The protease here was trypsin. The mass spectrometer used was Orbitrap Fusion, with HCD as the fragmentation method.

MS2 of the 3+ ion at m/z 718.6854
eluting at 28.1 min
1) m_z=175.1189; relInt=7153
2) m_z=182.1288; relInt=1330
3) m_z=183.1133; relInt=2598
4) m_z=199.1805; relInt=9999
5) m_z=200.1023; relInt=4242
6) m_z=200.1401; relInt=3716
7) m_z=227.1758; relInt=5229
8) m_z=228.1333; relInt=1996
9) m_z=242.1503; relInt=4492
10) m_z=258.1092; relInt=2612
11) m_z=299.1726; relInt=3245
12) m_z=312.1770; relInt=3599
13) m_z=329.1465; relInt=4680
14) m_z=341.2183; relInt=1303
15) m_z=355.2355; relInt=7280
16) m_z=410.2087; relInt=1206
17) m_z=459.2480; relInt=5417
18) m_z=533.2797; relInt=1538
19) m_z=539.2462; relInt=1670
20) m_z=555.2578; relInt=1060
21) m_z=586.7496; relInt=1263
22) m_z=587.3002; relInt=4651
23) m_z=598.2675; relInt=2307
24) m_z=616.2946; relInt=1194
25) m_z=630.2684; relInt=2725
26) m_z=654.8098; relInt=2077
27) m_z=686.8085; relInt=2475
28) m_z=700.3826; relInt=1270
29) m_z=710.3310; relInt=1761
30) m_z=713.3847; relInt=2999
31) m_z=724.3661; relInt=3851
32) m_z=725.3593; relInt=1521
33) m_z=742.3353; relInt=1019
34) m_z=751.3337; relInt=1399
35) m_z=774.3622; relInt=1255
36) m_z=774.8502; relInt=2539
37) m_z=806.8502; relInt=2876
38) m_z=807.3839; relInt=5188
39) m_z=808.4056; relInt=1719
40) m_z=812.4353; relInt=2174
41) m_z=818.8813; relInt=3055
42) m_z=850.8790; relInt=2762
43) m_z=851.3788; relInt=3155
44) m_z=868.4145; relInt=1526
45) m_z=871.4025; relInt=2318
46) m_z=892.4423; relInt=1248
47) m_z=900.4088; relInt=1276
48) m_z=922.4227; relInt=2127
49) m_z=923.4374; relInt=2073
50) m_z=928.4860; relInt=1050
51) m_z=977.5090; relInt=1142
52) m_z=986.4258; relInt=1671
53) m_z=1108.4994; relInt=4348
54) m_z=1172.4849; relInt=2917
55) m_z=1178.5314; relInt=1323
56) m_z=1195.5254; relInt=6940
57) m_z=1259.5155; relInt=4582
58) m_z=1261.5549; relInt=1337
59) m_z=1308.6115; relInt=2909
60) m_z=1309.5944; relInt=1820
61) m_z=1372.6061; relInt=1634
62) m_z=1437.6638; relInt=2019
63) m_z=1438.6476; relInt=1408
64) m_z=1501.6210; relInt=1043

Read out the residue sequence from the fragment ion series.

Precursor m/z 718.6854 at 3+ works out to 2153.034 Da neutral mass.

The y-ion series, read from the C-terminus, with a start of 19.018 (water plus a proton):
y1 175.1189: +156.1011 = R
y2 312.1770: +137.0581 = H
y3 459.2480: +147.0710 = F
y4 587.3002: +128.0522 = Q
y5 724.3661: +137.0659 = H
y6 871.4025: +147.0364 = M(+15.99)
y7 986.4258: +115.0233 = D
y9 1172.4849: +186.0591 = possibly A + D, or E + G (order not shown)
y10 1259.5155: +87.0306 = S
y11 1372.6061: +113.0906 = L/I
From the last y ion up to MH+: 781.44 = a gap, not read here

b ladder from the N-terminus, baseline proton = 1.007:
b2 227.1758: +226.1685 = a gap consistent with L/I + L/I
b3 355.2355: +128.0597 = Q

Across the two ladders, b 355.2355 to the complement of y 1372.6061: 427.21 = a gap, not read here

So far the sequence reads {226.1685}Q{427.21}LS{186.0591}DM[Oxidation]HQFHR, with masses in place of the unread parts. Leu and Ile weigh the same, so both are written L.

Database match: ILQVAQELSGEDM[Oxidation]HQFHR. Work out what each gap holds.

- IL: calculated 226.168, observed 226.1685
- VAQE: calculated 427.207, observed 427.21
- GE: calculated 186.064, observed 186.0591
The peptide's calculated mass is 2153.032 Da.

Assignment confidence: secure, 99%
Fragment ions:
175.12  y1
312.18  y2
459.25  y3
587.30  y4
724.37  y5
871.40  y6
986.43  y7
1172.48  y9
586.75  y9²⁺
1259.52  y10
630.27  y10²⁺
1372.61  y11
686.81  y11²⁺
751.33  y12²⁺
850.88  y14²⁺
900.41  y15²⁺
227.18  b2
355.24  b3
1108.50  y9-CH4SO
1195.53  y10-CH4SO
598.27  y10-CH4SO²⁺
1308.61  y11-CH4SO
654.81  y11-CH4SO²⁺
742.34  y12-H2O²⁺
806.85  y13-NH3²⁺
818.88  y14-CH4SO²⁺
868.41  y15-CH4SO²⁺
199.18  a2
200.10  internal-AQ
200.14  internal-QV-CO
228.13  internal-QV
242.15  internal-LQ
258.11  internal-QE
299.17  internal-QVA
329.15  internal-AQE
341.22  internal-LQV
851.38  y14²⁺ M+1